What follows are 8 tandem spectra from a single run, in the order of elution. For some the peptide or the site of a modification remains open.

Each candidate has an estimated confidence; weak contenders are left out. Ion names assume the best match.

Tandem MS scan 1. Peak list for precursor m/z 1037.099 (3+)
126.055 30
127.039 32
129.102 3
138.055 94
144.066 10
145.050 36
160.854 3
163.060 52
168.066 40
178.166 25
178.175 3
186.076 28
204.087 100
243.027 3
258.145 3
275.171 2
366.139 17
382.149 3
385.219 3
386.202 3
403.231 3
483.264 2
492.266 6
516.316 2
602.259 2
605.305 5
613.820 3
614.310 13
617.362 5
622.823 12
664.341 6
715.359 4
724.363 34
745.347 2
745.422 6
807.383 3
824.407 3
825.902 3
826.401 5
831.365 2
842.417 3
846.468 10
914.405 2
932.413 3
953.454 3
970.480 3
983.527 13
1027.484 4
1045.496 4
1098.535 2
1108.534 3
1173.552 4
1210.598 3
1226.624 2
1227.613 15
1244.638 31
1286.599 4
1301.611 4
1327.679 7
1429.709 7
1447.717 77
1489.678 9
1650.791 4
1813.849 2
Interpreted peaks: 275.17 y2, 403.23 y3, 516.32 y4, 617.36 y5, 745.42 y6, 846.47 y7, 983.53 y8, 492.27 y8^2, 842.42 b7, 970.48 b8, 1098.54 b9, 129.10 y1-H2O, 258.15 y2-NH3, 385.22 y3-H2O, 386.20 y3-NH3, 483.26 y8-H2O^2, 382.15 b3-NH3, 824.41 b7-H2O, 953.45 b8-NH3, 138.06 ox HexNAc fragment, 144.07 ox HexNAc fragment, 168.07 ox HexNAc-2H2O, 186.08 ox HexNAc-H2O, 204.09 ox HexNAc, 366.14 ox HexHexNAc, 622.82 Y0^2, 724.36 Y1^2, 825.90 Y2^2, 1244.64 Y0, 1447.72 Y1, 1650.79 Y2, 826.40 Y2^2+i
Ranked matches:
1. FN[Glycan:HexNAc2Hex9]HTQTIQQK | fairly high
Theoretical neutral mass: 3108.2651 Da
Precursor neutral mass: 3108.275 Da
Residues the ladder does not order: F1-N2

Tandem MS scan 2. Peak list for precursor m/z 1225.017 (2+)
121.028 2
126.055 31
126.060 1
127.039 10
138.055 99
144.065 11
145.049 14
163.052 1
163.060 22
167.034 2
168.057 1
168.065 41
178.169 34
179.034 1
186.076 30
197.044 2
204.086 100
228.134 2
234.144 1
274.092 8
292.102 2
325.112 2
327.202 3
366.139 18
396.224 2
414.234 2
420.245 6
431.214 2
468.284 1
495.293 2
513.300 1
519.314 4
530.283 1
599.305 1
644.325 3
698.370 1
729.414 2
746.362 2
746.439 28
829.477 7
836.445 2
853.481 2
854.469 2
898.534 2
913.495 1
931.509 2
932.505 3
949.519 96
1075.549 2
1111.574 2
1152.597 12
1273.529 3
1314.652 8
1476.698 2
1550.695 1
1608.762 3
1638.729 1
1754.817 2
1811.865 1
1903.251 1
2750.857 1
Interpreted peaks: 234.14 y2, 420.25 y4, 519.31 y5, 228.13 b2, 327.20 b3, 414.23 b4, 513.30 b5, 396.22 b4-H2O, 495.29 b5-H2O, 138.06 ox HexNAc fragment, 144.07 ox HexNAc fragment, 168.07 ox HexNAc-2H2O, 186.08 ox HexNAc-H2O, 204.09 ox HexNAc, 366.14 ox HexHexNAc, 746.44 Y0, 949.52 Y1, 1152.60 Y2, 1314.65 Y3, 1476.70 Y4
Ranked matches:
1. INVSVSK plus an N-glycan near 1703 Da; its composition is open | fairly high
Precursor neutral mass: 2448.019 Da

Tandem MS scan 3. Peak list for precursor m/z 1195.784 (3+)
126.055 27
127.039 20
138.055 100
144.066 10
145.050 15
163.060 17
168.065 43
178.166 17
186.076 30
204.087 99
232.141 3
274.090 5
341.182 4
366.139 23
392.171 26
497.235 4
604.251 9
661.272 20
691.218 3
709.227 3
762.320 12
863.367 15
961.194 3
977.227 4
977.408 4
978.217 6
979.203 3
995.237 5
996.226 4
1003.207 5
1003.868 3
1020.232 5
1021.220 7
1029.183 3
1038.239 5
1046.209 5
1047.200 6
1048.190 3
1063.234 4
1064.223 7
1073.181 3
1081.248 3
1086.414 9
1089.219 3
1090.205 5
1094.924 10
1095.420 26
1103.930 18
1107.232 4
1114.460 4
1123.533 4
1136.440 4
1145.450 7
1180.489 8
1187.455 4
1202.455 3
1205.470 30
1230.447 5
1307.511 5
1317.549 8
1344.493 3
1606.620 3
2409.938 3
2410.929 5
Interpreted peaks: 232.14 y2, 392.17 y3, 604.25 y5, 661.27 y6, 762.32 y7, 863.37 y8, 977.41 y9, 1114.46 y10, 1230.45 b10, 1344.49 b11, 497.24 b5-H2O, 1202.46 a10, 138.06 ox HexNAc fragment, 144.07 ox HexNAc fragment, 168.07 ox HexNAc-2H2O, 186.08 ox HexNAc-H2O, 204.09 ox HexNAc, 366.14 ox HexHexNAc, 1103.93 Y0^2, 1205.47 Y1^2, 2409.94 Y1, 2410.93 Y1+i
Ranked matches:
1. EGSLQC[Carbamidomethyl]EC[Carbamidomethyl]EHNTTGPDC[Carbamidomethyl]GR, glycosylated (about 1378 Da of glycan, composition uncertain) | fairly high
Precursor neutral mass: 3584.330 Da

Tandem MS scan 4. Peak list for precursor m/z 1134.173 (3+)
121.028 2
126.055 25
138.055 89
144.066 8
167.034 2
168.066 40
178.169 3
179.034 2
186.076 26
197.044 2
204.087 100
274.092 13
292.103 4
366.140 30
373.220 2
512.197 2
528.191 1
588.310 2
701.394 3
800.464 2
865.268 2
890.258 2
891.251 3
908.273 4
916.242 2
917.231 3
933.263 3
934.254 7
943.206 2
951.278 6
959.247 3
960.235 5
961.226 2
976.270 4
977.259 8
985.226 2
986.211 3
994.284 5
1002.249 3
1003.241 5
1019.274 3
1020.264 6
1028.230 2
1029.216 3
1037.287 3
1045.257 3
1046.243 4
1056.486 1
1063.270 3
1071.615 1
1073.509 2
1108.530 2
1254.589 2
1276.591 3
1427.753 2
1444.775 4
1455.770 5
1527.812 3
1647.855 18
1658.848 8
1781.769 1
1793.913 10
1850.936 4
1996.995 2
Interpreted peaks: 373.22 y3, 588.31 y5, 701.39 y6, 800.46 y7, 1071.62 y10, 138.06 ox HexNAc fragment, 144.07 ox HexNAc fragment, 168.07 ox HexNAc-2H2O, 186.08 ox HexNAc-H2O, 204.09 ox HexNAc, 366.14 ox HexHexNAc, 512.20 ox HexHexNAcFuc, 528.19 ox Hex2HexNAc, 1444.78 Y0, 1647.86 Y1, 1793.91 Y1+Fuc, 1850.94 Y2, 1997.00 Y2+Fuc
Ranked matches:
1. ANSTGTLVITNPTR with an N-glycan of about 1956 Da, composition not settled | fairly high
Precursor neutral mass: 3399.497 Da

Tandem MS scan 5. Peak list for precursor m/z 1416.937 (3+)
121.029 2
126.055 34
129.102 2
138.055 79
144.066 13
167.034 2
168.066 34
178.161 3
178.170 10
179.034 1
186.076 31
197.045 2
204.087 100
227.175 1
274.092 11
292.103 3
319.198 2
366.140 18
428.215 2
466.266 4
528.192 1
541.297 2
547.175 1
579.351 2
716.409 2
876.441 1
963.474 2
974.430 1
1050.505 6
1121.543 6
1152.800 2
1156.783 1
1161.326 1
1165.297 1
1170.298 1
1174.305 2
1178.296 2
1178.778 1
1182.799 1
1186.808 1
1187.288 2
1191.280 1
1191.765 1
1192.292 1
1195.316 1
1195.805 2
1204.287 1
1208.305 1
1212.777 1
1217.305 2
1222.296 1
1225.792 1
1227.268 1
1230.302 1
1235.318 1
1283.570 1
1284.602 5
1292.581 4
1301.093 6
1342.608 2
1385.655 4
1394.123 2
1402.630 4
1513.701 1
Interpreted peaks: 319.20 y3, 466.27 y4, 579.35 y5, 716.41 y6, 876.44 y7, 963.47 y8, 1050.51 y9, 1121.54 y10, 1284.60 y11, 1385.66 y12, 1513.70 y13, 227.18 b2, 541.30 b5, 974.43 b9, 129.10 y1-H2O, 138.06 ox HexNAc fragment, 144.07 ox HexNAc fragment, 168.07 ox HexNAc-2H2O, 186.08 ox HexNAc-H2O, 204.09 ox HexNAc, 366.14 ox HexHexNAc, 528.19 ox Hex2HexNAc, 1301.09 Y0^2, 1402.63 Y1^2, 428.22 internal-LDQA
Ranked matches:
1. ILDQAC[Carbamidomethyl]GTDNQTYASSC[Carbamidomethyl]HLFATK, glycosylated (about 1648 Da of glycan, composition uncertain) | fairly high
Precursor neutral mass: 4247.789 Da

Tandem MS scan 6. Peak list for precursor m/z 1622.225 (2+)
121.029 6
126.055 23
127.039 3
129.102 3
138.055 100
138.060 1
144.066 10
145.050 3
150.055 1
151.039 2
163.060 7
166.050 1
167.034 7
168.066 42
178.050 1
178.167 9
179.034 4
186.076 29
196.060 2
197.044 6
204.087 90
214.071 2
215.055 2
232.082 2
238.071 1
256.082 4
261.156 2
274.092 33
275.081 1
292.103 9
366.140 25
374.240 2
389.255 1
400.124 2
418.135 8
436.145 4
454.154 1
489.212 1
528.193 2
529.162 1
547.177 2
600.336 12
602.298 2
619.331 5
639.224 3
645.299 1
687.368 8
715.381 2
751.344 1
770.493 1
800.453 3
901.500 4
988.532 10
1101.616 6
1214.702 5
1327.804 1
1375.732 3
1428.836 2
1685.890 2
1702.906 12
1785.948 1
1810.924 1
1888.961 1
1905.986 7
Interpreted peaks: 261.16 y3, 374.24 y4, 600.34 y6, 687.37 y7, 800.45 y8, 901.50 y9, 988.53 y10, 1101.62 y11, 1214.70 y12, 1428.84 y14, 275.08 b2, 489.21 b4, 602.30 b5, 715.38 b6, 129.10 y1-H2O, 138.06 ox HexNAc fragment, 144.07 ox HexNAc fragment, 168.07 ox HexNAc-2H2O, 186.08 ox HexNAc-H2O, 204.09 ox HexNAc, 366.14 ox HexHexNAc, 528.19 ox Hex2HexNAc, 1702.91 Y0, 1905.99 Y1
Ranked matches:
1. NC[Carbamidomethyl]TLLLSTLSPELGGK plus an N-glycan near 1541 Da; its composition is open | fairly high
Precursor neutral mass: 3242.435 Da

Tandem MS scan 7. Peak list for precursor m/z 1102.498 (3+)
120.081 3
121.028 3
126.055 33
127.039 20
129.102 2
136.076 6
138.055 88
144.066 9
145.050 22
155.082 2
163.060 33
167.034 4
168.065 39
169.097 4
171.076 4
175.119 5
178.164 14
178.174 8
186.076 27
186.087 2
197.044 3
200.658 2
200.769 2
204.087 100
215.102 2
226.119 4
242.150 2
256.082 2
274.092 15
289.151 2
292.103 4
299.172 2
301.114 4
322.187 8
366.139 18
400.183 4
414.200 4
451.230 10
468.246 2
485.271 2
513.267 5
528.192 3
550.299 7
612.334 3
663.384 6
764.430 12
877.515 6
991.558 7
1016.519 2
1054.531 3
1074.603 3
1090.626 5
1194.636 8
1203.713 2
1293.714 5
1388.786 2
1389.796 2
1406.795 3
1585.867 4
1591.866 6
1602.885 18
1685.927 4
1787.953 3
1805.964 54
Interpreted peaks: 175.12 y1, 322.19 y2, 451.23 y3, 226.12 y3^2, 550.30 y4, 663.38 y5, 764.43 y6, 877.52 y7, 991.56 y8, 1090.63 y9, 1203.71 y10, 1388.79 y12, 215.10 b2, 400.18 b4, 513.27 b5, 612.33 b6, 485.27 a5, 138.06 ox HexNAc fragment, 144.07 ox HexNAc fragment, 168.07 ox HexNAc-2H2O, 186.08 ox HexNAc-H2O, 204.09 ox HexNAc, 366.14 ox HexHexNAc, 528.19 ox Hex2HexNAc, 1602.89 Y0, 1805.96 Y1, 186.09 internal-GQ, 242.15 internal-QL, 299.17 internal-GQL, 301.11 internal-DGQ, 414.20 internal-DGQL, 120.08 immonium F, 1389.80 y12+i
Ranked matches:
1. VDGQLVNLTLVEFR, glycosylated (about 1703 Da of glycan, composition uncertain) | fairly high
Precursor neutral mass: 3304.472 Da

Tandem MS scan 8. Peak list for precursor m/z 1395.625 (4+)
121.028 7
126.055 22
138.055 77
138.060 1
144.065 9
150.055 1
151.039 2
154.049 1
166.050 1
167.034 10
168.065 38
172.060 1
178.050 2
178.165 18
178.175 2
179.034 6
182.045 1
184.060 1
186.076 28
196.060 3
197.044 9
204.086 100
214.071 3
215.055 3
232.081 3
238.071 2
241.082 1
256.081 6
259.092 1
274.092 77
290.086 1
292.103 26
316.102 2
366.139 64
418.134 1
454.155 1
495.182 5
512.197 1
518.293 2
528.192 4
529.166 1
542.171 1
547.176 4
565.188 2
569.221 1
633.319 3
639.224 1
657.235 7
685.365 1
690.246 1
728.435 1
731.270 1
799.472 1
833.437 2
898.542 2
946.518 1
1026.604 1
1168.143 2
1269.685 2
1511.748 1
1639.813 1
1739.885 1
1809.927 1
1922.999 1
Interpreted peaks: no ion series assigned
Ranked matches: unknown
Precursor neutral mass: 5578.471 Da

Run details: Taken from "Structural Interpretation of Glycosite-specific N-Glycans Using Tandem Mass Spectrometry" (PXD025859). Recorded for this sample: organism: Mus musculus; material: brain; treatment: untreated; extract: C18 desalting, MAX then HILIC glycopeptide enrichment. Digest: trypsin. The instrument was Orbitrap Fusion Lumos, and the fragmentation method was HCD.